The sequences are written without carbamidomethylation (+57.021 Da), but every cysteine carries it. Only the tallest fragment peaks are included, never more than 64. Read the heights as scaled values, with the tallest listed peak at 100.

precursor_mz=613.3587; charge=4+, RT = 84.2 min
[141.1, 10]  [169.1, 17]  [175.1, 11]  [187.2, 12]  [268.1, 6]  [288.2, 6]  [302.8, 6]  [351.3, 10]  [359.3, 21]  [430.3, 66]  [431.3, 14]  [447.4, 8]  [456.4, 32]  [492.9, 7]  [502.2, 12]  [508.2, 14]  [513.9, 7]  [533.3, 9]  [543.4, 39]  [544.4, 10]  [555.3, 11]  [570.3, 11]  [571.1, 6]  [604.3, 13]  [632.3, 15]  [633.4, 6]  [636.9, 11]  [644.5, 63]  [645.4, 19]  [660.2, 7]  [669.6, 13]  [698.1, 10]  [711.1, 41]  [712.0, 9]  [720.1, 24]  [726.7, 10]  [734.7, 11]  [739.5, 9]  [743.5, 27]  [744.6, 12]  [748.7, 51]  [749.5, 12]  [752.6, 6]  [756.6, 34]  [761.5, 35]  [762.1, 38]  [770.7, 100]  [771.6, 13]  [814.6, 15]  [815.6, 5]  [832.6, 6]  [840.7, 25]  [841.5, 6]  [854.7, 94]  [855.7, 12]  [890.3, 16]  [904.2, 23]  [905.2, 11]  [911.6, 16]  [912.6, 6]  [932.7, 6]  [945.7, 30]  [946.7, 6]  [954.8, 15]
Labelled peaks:
m/z 175.1: y(1)
m/z 288.2: y(2)
m/z 359.3: y(3)
m/z 430.3: y(4)
m/z 543.4: y(5)
m/z 644.5: y(6)
m/z 743.5: y(7)
m/z 814.6: y(8)
m/z 911.6: y(9)
m/z 456.4: y(9)++
m/z 555.3: b(5)
m/z 669.6: b(12)++
m/z 720.1: b(13)++
m/z 770.7: b(14)++
m/z 854.7: b(16)++
m/z 904.2: b(17)++
m/z 954.8: b(18)++
m/z 711.1: b(13)-H2O++
m/z 761.5: b(14)-H2O++
m/z 945.7: b(18)-H2O++
m/z 570.3: b(10)++ or b(16)+++
m/z 431.3: y(4) isotope
m/z 544.4: y(5) isotope
m/z 645.4: y(6) isotope
m/z 744.6: y(7) isotope
m/z 815.6: y(8) isotope
m/z 912.6: y(9) isotope
Ranked matches: {"GRDILVSERLPTTTPAVTLAALR": "high, 99%"}
Monoisotopic mass: 2449.4017 Da
Error: +1.6 ppm
Explained intensity: 62%
Bond coverage: 12 of 22
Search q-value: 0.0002
Measured neutral mass: 2449.406 Da

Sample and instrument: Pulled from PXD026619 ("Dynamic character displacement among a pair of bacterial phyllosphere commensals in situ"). The study covers Rhizobium sp. Leaf68 and Sphingomonas sp. Leaf257. Protease used: trypsin. MS/MS on Orbitrap Fusion, fragmentation by HCD. Low-resolution MS/MS; allow 0.5 m/z on fragment masses.